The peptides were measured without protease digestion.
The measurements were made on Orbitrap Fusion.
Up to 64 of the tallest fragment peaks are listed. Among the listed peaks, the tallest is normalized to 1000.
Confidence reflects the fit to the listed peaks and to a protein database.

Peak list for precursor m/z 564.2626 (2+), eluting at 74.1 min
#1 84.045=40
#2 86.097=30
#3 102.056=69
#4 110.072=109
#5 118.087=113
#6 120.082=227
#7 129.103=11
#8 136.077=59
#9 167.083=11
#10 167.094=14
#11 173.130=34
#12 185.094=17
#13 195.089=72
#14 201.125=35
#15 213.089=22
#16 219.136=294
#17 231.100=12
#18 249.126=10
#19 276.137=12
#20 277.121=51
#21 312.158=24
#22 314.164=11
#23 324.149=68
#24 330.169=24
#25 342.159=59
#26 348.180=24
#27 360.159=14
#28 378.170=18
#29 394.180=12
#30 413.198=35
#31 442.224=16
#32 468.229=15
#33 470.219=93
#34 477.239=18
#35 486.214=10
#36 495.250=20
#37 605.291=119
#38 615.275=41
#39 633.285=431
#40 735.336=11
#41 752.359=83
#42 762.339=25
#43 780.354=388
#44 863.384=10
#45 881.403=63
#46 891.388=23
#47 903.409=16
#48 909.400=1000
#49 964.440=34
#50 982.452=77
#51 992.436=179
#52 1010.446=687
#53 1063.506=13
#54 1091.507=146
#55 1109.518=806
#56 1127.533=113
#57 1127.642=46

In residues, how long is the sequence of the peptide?
It contains 10 residues.

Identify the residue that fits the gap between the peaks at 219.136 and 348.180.
The peaks are 129.044 apart, matching glutamate (E) with residue mass 129.043.

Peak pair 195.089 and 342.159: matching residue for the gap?
The interval measures 147.070 and matches phenylalanine (F), residue mass 147.068.

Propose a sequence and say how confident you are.
HGFAGYFETV
Posterior probability: 99%

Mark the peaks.
84.045 (Imm-E-H2O), 102.056 (Imm-E), 110.072 (Imm-H), 118.087 (y1), 120.082 (Imm-F), 136.077 (Imm-Y), 167.094 (a2), 195.089 (b2), 201.125 (y2-H2O), 213.089 (internal-ET-H2O), 219.136 (y2), 231.100 (internal-ET), 249.126 (internal-FE-CO), 276.137 (internal-GFA), 277.121 (internal-FE), 314.164 (a3), 324.149 (b3-H2O), 330.169 (y3-H2O), 342.159 (b3), 348.180 (y3), 360.159 (internal-FET-H2O), 378.170 (internal-FET), 413.198 (b4), 442.224 (a5), 470.219 (b5), 477.239 (y4-H2O), 495.250 (y4), 605.291 (a6), 615.275 (b6-H2O), 633.285 (b6), 752.359 (a7), 762.339 (b7-H2O), 780.354 (b7), 881.403 (a8), 891.388 (b8-H2O), 909.400 (b8), 982.452 (a9), 992.436 (b9-H2O), 1010.446 (b9), 1127.533 (prec)